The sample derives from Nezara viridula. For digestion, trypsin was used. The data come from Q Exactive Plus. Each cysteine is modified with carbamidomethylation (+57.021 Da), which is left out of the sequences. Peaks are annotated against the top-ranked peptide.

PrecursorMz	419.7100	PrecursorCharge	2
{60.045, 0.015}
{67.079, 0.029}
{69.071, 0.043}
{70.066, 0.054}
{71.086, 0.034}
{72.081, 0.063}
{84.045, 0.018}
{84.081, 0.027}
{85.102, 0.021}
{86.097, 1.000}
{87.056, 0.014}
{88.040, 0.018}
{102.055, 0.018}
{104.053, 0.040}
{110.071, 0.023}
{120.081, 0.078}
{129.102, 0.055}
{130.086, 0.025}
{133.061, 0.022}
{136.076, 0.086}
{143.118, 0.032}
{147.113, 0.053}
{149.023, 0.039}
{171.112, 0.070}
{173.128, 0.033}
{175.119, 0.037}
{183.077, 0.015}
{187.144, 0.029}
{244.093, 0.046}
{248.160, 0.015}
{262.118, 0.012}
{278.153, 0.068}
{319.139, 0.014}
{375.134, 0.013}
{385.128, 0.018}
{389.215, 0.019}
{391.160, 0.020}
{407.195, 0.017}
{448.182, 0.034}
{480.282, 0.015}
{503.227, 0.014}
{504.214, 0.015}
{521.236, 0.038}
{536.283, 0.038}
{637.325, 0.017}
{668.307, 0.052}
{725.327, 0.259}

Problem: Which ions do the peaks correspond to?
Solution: immonium L/I (86.10); y6 (725.33); immonium F (120.08); b2 (171.11); y2 (278.15); y1-18 (129.10); y1 (147.11); y5 (668.31); internal NE (244.09); immonium M (104.05); y4 (521.24); internal GFNE (448.18); a2 (143.12); immonium K-17 (84.08); y1-17 (130.09); internal FNE (391.16); immonium E-18 (84.05); immonium E (102.06); y3 (407.20); y4-17 (504.21); y4-18 (503.23); immonium N (87.06); internal GFN (319.14); internal NEM (375.13); internal FN (262.12)

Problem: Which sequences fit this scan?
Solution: IGFNEMK
Confidence: 99%

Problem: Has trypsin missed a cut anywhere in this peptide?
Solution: Zero.

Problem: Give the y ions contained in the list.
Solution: y1, y2, y3, y4, y5 and y6.

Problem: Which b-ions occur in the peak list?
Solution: b2.